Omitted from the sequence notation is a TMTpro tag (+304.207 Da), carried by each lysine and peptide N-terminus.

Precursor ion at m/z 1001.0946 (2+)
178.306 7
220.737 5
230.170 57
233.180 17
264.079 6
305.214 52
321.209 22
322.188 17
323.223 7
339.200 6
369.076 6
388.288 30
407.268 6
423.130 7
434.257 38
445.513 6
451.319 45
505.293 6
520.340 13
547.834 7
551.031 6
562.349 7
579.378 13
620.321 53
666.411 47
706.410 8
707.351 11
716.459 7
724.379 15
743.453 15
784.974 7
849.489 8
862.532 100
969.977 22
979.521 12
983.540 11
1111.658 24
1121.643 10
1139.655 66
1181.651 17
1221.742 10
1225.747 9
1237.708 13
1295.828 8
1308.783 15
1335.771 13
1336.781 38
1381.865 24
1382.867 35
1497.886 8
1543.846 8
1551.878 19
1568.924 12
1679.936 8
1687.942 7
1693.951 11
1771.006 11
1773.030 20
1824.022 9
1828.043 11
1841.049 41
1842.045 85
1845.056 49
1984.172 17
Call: EADSKPVSQK
P(correct): 99%
Other contenders: none in contention
Elemental formula: C69[13C]21H152N16[15N]6O27
Calculated monoisotopic mass: 2000.1724 Da
Mass error: +1.1 ppm
Explained intensity: 42%
Species: Mus musculus
Observed mass: 2000.175 Da
Order not shown by the fragments: P6-V7
Interpreted peaks:
ion	m/z
intact tag	305.214
b1	434.257
y1	451.319
b2	505.293
y2-NH3	562.349
y2	579.378
b3	620.321
y3	666.411
b4	707.351
internal-SKPV	716.459
y5	862.532
a5	1111.658
b5-H2O	1121.643
b5	1139.655
b7	1335.771
y7	1381.865
y7 isotope	1382.867

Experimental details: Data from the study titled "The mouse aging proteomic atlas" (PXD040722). Source organism: Mus musculus. Recorded for this sample: strain: C57BL/6J; genotype: wild type; mixed in run: ages 6, 15, 24 and 30 months. The digestion used trypsin. Recorded on Orbitrap Fusion Lumos.